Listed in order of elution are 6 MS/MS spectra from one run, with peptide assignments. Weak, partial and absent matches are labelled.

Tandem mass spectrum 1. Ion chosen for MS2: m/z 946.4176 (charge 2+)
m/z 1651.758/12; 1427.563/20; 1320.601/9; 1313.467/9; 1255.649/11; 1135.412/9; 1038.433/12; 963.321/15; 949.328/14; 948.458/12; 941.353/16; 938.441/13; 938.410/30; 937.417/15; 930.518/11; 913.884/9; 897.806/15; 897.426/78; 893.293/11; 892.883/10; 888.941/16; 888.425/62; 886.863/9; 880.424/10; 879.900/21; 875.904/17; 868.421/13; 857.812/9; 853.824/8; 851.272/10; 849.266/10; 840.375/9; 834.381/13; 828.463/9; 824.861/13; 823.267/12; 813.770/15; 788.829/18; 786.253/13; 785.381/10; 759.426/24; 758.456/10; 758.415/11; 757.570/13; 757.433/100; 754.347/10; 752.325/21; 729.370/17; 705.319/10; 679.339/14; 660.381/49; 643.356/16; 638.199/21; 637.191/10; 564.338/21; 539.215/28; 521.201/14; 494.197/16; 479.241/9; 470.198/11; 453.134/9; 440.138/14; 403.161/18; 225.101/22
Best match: SHSGTS(ph)PDNTAPPPPPPR - probable, 85%
Precursor neutral mass: 1890.821 Da
Fragment ions: 660.381 [y6], 757.433 [y7], 828.463 [y8], 1255.649 [y12], 834.381 [y16++], 225.101 [b2], 470.198 [b5], 637.191 [b6], 849.266 [b8], 963.321 [b9], 1135.412 [b11], 643.356 [y6-NH3], 785.381 [y16-H3PO4++], 539.215 [b6-H3PO4], 897.426 [precursor-H3PO4++], 937.417 [precursor-H2O++]

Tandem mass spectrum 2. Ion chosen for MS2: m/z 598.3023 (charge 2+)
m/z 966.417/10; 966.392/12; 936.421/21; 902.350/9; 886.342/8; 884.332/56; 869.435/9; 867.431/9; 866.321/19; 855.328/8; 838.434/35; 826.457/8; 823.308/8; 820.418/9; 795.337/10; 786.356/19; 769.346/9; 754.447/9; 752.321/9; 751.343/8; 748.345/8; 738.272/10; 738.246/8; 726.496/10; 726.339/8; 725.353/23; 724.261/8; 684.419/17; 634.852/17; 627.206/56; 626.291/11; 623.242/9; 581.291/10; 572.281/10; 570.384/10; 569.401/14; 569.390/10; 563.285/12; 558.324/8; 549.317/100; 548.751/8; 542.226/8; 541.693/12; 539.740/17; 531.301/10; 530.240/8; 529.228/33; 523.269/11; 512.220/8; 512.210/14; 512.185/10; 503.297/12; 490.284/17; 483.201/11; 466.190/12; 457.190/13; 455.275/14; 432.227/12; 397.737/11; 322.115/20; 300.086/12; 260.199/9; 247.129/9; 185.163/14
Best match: RTSS(ph)DPVLLK - uncertain, 40%; or RTS(ph)SDPVLLK - outside chance, 35%; or RT(ph)SSDPVLLK - outside chance, 20%
The doubt is over which residue is modified.
Precursor neutral mass: 1194.590 Da
Fragment ions, taking the likeliest candidate: 260.199 [y2], 569.401 [y5], 684.419 [y6], 512.185 [b4], 627.206 [b5], 724.261 [b6], 936.421 [b8], 529.228 [b5-H3PO4], 626.291 [b6-H3PO4], 725.353 [b7-H3PO4], 838.434 [b8-H3PO4], 549.317 [precursor-H3PO4++]

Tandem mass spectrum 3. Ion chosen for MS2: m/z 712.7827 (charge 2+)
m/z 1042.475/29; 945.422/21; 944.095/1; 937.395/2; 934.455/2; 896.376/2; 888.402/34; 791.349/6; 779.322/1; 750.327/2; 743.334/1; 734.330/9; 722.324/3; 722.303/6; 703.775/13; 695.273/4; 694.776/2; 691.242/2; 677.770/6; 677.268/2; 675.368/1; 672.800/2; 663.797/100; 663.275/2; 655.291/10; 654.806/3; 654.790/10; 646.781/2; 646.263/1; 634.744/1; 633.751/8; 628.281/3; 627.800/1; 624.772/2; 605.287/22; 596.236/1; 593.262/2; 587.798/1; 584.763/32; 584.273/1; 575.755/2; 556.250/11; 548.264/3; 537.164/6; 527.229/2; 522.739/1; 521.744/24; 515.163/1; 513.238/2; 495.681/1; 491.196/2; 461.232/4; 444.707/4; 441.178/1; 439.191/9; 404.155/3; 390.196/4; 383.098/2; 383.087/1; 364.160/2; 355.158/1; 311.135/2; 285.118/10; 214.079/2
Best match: ASGS(ph)PGPGEGSAGGEK - secure, 99%
Precursor neutral mass: 1423.551 Da
Fragment ions: 390.196 [y4], 461.232 [y5], 548.264 [y6], 605.287 [y7], 734.330 [y8], 791.349 [y9], 888.402 [y10], 444.707 [y10++], 945.422 [y11], 1042.475 [y12], 521.744 [y12++], 633.751 [y14++], 677.268 [y15++], 383.098 [b4], 537.164 [b6], 691.242 [b8], 556.250 [y13-H3PO4++], 596.236 [y13-H2O++], 584.763 [y14-H3PO4++], 628.281 [y15-H3PO4++], 285.118 [b4-H3PO4], 439.191 [b6-H3PO4], 593.262 [b8-H3PO4], 722.303 [b9-H3PO4], 779.322 [b10-H3PO4], 937.395 [b12-H3PO4], 663.797 [precursor-H3PO4++], 703.775 [precursor-H2O++]

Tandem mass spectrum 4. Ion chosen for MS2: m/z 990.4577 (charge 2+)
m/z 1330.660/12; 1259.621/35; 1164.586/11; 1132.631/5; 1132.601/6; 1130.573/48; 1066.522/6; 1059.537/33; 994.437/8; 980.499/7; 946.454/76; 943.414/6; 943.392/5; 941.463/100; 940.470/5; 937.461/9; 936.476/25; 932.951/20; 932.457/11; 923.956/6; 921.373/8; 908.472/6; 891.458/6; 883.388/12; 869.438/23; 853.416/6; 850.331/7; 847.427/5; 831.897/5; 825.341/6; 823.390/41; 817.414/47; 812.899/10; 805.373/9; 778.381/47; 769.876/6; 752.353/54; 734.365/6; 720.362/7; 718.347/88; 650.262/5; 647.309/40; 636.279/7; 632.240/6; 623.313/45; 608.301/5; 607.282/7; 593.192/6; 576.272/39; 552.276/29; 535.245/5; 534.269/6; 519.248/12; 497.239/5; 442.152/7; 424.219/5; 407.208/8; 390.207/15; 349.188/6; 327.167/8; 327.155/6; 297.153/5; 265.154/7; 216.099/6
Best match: GSLS(ph)PQAEAIEVAAGESAGR - secure, 99%
Precursor neutral mass: 1978.901 Da
Fragment ions: 390.207 [y4], 519.248 [y5], 576.272 [y6], 647.309 [y7], 718.347 [y8], 817.414 [y9], 946.454 [y10], 1059.537 [y11], 1130.573 [y12], 1259.621 [y13], 1330.660 [y14], 778.381 [y16++], 850.331 [b8], 921.373 [b9], 769.876 [y16-NH3++], 812.899 [y17-H3PO4++], 869.438 [y18-H3PO4++], 327.167 [b4-H3PO4], 424.219 [b5-H3PO4], 552.276 [b6-H3PO4], 632.240 [b6-H2O], 623.313 [b7-H3PO4], 752.353 [b8-H3PO4], 823.390 [b9-H3PO4], 936.476 [b10-H3PO4], 1164.586 [b12-H3PO4], 941.463 [precursor-H3PO4++], 216.099 [int. SAG], 297.153 [int. PQA]

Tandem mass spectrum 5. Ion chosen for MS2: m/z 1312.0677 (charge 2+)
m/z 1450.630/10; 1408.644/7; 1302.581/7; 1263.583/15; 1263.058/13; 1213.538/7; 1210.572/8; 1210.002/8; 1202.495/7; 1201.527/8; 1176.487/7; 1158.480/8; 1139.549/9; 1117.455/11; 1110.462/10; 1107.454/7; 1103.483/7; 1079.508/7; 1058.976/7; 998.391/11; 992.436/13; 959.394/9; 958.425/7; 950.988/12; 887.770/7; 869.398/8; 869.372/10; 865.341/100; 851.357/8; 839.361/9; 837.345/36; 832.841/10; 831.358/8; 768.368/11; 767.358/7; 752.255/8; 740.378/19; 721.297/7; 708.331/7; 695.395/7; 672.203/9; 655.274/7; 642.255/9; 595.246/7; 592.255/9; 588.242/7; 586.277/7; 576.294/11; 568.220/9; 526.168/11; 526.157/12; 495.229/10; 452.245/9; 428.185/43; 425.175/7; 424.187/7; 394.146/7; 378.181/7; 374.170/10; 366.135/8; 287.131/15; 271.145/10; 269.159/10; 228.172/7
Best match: RSDS(ph)PEIPFQAAAGPSDGLDASSPGN - favoured, 70%; or RS(ph)DSPEIPFQAAAGPSDGLDASSPGN - outside chance, 20%
The doubt is over which residue is modified.
Precursor neutral mass: 2622.121 Da
Fragment ions, taking the likeliest candidate: 287.131 [y3], 374.170 [y4], 526.168 [b4], 752.255 [b6], 865.341 [b7], 1450.630 [b13], 428.185 [b4-H3PO4], 767.358 [b7-H3PO4], 1139.549 [b10-H3PO4], 1210.572 [b11-H3PO4], 837.345 [a7], 1263.058 [precursor-H3PO4++]

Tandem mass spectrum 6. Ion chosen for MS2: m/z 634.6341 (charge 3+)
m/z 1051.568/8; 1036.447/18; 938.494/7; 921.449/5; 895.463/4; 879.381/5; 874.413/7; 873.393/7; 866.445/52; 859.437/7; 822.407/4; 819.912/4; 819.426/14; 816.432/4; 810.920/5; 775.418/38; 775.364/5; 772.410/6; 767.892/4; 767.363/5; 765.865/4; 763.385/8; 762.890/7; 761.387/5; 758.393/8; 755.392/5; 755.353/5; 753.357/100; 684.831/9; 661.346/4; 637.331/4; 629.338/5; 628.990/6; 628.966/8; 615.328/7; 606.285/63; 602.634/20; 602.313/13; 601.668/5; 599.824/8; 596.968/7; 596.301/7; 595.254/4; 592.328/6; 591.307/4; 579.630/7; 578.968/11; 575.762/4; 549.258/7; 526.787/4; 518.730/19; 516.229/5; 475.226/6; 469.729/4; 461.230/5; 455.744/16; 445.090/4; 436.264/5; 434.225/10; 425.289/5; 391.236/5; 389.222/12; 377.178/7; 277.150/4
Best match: S(ph)PLRPQNYLFGC(cam)ELK - secure, 99%
Precursor neutral mass: 1900.880 Da
Fragment ions: 549.258 [y4], 606.285 [y5], 753.357 [y6], 377.178 [y6++], 866.445 [y7], 684.831 [y11++], 762.890 [y12++], 819.426 [y13++], 578.968 [y14+++], 873.393 [b7], 1036.447 [b8], 518.730 [b8++], 810.920 [y13-NH3++], 859.437 [y14-NH3++], 436.264 [b4-H3PO4], 516.229 [b4-H2O], 775.418 [b7-H3PO4], 938.494 [b8-H3PO4], 1051.568 [b9-H3PO4], 599.824 [b10-H3PO4++], 628.966 [precursor-NH3+++], 763.385 [y12++ M+1]

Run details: The sample analysed here came from Homo sapiens. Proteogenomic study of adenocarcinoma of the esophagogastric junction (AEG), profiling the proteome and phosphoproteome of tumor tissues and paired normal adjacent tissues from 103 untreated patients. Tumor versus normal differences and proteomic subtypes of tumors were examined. Digestion: trypsin. Acquisition was done on autoflex.